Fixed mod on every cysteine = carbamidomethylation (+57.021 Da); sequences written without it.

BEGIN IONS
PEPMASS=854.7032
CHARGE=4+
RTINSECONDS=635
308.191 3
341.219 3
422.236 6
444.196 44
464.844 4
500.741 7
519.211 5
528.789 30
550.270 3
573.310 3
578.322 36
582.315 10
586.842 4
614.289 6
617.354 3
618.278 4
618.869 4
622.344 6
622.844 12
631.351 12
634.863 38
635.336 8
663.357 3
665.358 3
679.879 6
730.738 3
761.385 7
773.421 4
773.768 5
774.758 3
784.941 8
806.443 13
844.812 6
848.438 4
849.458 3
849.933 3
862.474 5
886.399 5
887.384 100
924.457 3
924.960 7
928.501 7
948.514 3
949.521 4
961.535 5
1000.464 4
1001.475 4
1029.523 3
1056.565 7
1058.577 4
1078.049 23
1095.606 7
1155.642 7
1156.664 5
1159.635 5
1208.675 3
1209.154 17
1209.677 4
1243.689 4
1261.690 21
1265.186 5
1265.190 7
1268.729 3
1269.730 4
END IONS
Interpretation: AKPAFYAIVNSVPPLPTEPPVQVIPGDVN(+0.98)GDGR [85%]; else something unlisted [15%]
Mods: deamidation on N29 | Elemental formula: C156H243N39O47 | Matched intensity: 54% | Species: Acetivibrio thermocellus | Measured neutral mass: 3414.784 Da | Residues whose order the peaks leave open: A1-I8, N10-V12, P14-L15, P16-E18, P19-V21, P25-D27, N29-R33
Peak identities: 341.219 -> internal QVI | 422.236 -> internal PPVQ | 444.196 -> y9(2+) | 500.741 -> y10(2+) | 519.211 -> y5 | 550.270 -> y11(2+) | 573.310 -> b11-NH3(2+) | 614.289 -> y12(2+) | 618.278 -> y6 | 622.344 -> b12-H2O(2+) | 622.844 -> b12-NH3(2+) | 631.351 -> b12(2+) | 635.336 -> internal PPLPTE | 679.879 -> b13(2+) | 784.941 -> b15(2+) | 862.474 -> b8 | 887.384 -> y9 | 924.457 -> y18(2+) | 948.514 -> b18(2+) | 961.535 -> b9 | 1000.464 -> y10 | 1001.475 -> y10 13C | 1029.523 -> y20(2+) | 1058.577 -> b10-NH3 | 1078.049 -> y21(2+) | 1208.675 -> b23(2+) | 1243.689 -> b12-H2O | 1261.690 -> b12 | 1265.190 -> b24(2+)

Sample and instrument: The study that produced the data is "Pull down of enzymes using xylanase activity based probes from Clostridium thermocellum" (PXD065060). Organism: Acetivibrio thermocellus DSM 2360. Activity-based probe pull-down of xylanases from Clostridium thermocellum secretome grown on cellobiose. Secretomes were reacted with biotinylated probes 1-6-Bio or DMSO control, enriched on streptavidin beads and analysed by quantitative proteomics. Secretome incubated with biotin probe, acetone precipitation, streptavidin magnetic bead capture, on-bead trypsin digestion in TEAB, EvoTip, timsTOF HT LC-MS/MS. Experimental condition: strain: DSM 2360; material: secretome; medium: MTC medium with cellobiose. Cleavage enzyme: trypsin. Measured on timsTOF HT.